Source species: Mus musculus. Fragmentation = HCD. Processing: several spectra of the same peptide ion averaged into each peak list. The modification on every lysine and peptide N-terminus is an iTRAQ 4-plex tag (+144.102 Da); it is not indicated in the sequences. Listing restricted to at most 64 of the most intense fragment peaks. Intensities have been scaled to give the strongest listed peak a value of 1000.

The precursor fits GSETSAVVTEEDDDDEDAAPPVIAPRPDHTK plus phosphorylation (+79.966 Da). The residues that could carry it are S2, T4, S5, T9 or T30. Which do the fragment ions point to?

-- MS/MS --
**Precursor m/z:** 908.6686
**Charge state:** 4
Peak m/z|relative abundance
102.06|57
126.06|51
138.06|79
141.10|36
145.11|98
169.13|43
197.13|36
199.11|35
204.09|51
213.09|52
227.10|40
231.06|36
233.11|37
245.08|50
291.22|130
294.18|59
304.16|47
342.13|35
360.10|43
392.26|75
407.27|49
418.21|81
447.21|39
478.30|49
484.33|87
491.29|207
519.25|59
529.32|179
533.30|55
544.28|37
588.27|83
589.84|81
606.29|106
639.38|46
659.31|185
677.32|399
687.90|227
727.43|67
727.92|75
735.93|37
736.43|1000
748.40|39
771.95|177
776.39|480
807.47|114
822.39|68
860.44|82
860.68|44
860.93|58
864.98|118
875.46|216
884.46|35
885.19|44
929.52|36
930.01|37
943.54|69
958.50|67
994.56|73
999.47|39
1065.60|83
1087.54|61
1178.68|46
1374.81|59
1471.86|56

A fit to b6 at 677.32, b7 at 776.39 and b8 at 875.46 is obtained with T9 and not with S5. The fragment evidence, b6 at 677.32, b7 at 776.39 and b8 at 875.46, agrees with T9 but not with T4. The modification must be on T9, not on S2, to fit b6 at 677.32, b7 at 776.39 and b8 at 875.46. The site turns out to be T9: GSETSAVVT[Phospho]EEDDDDEDAAPPVIAPRPDHTK.

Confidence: 99%
Assignments:
mz,ion
291.22,y1
392.26,y2
529.32,y3
994.56,y7
1065.60,y8
533.30,y8^2+
1178.68,y9
589.84,y9^2+
639.38,y10^2+
1374.81,y11
687.90,y11^2+
1471.86,y12
736.43,y12^2+
491.29,y12^3+
771.95,y13^2+
807.47,y14^2+
864.98,y15^2+
418.21,b3
519.25,b4
606.29,b5
677.32,b6
776.39,b7
875.46,b8
727.43,y12-H2O^2+
727.92,y12-NH3^2+
588.27,b5-H2O
659.31,b6-H2O
958.50,b9-H3PO4
1087.54,b10-H3PO4
748.40,a7
169.13,int PV-CO
197.13,int PV
213.09,int PD
231.06,int DD
245.08,int ED
294.18,int PPV
360.10,int EDD
407.27,int PPVI
478.30,int PPVIA
102.06,Imm-E
145.11,intact tag